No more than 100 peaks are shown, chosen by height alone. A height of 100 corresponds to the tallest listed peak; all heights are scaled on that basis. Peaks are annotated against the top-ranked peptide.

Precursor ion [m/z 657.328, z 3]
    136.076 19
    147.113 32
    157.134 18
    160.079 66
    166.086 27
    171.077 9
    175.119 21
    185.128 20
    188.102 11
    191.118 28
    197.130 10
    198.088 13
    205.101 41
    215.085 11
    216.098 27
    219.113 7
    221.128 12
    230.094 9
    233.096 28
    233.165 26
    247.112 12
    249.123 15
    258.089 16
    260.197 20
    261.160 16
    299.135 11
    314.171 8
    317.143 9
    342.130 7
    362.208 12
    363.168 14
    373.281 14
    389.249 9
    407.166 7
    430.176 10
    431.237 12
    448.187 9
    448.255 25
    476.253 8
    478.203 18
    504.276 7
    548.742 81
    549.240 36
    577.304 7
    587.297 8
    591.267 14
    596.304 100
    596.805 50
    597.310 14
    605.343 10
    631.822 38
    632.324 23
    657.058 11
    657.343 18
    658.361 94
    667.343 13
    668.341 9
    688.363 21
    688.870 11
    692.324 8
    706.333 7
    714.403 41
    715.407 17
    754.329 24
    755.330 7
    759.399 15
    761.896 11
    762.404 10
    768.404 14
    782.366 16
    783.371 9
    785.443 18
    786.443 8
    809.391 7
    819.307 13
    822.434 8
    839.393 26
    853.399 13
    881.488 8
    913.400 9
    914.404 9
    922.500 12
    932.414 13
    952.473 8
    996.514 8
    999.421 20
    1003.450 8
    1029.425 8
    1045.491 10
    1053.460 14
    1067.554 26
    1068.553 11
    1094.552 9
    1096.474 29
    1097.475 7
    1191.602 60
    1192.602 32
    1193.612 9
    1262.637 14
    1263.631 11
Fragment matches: {"147.113": "y1", "205.101": "a2", "215.085": "b2-H2O", "233.096": "b2", "260.197": "y2", "342.130": "int(PED)", "362.208": "int(TFL)", "363.168": "int(NTF)", "373.281": "y3", "407.166": "int(PGDH)", "430.176": "b4-H2O", "448.187": "b4", "476.253": "int(NTFL)", "478.203": "int(PGDHA)", "587.297": "y11-H2O^2", "596.304": "y11^2", "596.805": "y11^2 isotope", "597.310": "y11^2 2nd isotope", "631.822": "y12^2", "632.324": "y12^2 isotope", "688.363": "y13^2", "688.870": "y13^2 isotope", "714.403": "y6", "715.407": "y6 isotope", "761.896": "y14^2", "762.404": "y14^2 isotope", "785.443": "y7", "786.443": "y7 isotope", "922.500": "y8", "1094.552": "y10", "1191.602": "y11", "1192.602": "y11 isotope", "1193.612": "y11 2nd isotope", "1262.637": "y12", "1263.631": "y12 isotope"}
Likeliest peptide: MTNTFLAPGDHAPEDILK
ID confidence: confident, 99%
Close rivals: none in contention
Theoretical neutral mass: 1968.9615 Da
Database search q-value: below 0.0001
Protein match: TldD protein (tldD, Q1D9D5)
Organism: Myxococcus xanthus
Neutral mass: 1968.962 Da
Stretches of unproven order: M1-T2, N3-T4, G9-D10, P13-D15

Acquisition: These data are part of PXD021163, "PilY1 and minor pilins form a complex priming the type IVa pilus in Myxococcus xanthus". Sample organism: Myxococcus xanthus DK 1622. Sample details: strain: DK1622 derivative. Proteolytic enzyme: trypsin. Instrument used: Q Exactive.